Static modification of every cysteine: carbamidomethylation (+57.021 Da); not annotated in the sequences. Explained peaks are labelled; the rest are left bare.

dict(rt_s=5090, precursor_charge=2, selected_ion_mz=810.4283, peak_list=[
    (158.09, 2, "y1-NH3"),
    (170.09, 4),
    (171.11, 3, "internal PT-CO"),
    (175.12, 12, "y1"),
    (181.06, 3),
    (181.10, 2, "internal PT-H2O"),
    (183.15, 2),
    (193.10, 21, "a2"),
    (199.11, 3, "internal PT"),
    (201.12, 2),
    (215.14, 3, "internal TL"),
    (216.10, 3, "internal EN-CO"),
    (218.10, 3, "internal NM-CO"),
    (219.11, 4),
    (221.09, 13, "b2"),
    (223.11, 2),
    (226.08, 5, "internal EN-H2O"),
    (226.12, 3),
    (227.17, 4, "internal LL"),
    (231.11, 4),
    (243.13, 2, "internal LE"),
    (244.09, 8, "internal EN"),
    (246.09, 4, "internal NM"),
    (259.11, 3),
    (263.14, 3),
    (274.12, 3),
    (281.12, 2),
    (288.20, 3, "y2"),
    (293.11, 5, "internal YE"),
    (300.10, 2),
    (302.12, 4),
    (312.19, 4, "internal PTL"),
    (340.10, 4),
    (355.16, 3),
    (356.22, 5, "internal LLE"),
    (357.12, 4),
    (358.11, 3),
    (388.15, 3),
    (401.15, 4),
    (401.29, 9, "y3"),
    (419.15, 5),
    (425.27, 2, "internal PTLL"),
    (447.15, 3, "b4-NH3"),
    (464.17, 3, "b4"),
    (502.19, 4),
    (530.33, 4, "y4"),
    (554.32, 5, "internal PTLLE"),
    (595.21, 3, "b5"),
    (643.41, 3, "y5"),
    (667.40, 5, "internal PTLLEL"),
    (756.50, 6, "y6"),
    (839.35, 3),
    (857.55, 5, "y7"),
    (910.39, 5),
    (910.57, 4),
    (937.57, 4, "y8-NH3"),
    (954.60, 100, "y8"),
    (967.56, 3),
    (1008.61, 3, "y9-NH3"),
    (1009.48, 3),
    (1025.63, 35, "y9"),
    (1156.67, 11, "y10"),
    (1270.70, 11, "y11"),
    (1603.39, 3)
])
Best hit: GYENMAPTLLELIR [99%]
Elemental formula: C72H118N18O22S
Theoretical neutral mass: 1618.8389 Da
Error: +2.0 ppm
Cleavages seen: 12 of 13
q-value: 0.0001
Protein: ATP-dependent RNA helicase (MMYC01_207584, A0A175VVP9)
Residues: 325-338
Precursor neutral mass: 1618.842 Da

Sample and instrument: Derived from Madurella mycetomatis. Conditions of this sample: strain: MM55; material: mycelia; treatment: iron limitation; time: 7 days; medium: iron-deplete yeast nitrogen base with glucose and glutamine, pH 6.5; extract: SDS lysate, FASP tryptic digest. Proteins were subjected to digestion with trypsin. Data were collected with HCD fragmentation on Q Exactive.